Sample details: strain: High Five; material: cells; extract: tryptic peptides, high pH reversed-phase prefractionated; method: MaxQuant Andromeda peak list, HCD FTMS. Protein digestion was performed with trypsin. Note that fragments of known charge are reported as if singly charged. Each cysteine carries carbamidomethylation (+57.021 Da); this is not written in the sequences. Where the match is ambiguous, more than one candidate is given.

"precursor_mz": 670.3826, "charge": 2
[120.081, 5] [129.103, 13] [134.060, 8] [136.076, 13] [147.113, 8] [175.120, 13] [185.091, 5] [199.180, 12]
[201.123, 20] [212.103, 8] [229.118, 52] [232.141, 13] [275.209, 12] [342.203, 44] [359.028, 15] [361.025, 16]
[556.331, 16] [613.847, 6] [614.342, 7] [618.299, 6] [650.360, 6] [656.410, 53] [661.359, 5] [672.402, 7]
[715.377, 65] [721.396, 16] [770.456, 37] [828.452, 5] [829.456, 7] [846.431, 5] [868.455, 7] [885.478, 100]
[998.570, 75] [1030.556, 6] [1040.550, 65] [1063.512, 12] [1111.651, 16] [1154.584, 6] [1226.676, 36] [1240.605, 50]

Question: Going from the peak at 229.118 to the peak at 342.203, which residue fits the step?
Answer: Subtraction gives 113.085, which matches the residue mass of leucine or isoleucine (L/I) (113.084).

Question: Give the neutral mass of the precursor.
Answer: Evaluating 2 × (m/z − 1.00728) gives 1338.751 Da.

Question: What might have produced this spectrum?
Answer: IDLLDNPANVKK
Certainty: 99%
Other possibilities: none

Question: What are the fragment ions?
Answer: y1-H2O 129.103; y1 147.113; a2 201.123; int NP 212.103; b2 229.118; y2 275.209; b3 342.203; y10^2 556.331; y11^2 613.847; y6 656.410; y7 770.456; y8-NH3 868.455; y8 885.478; y9 998.570; y10 1111.651; y11 1226.676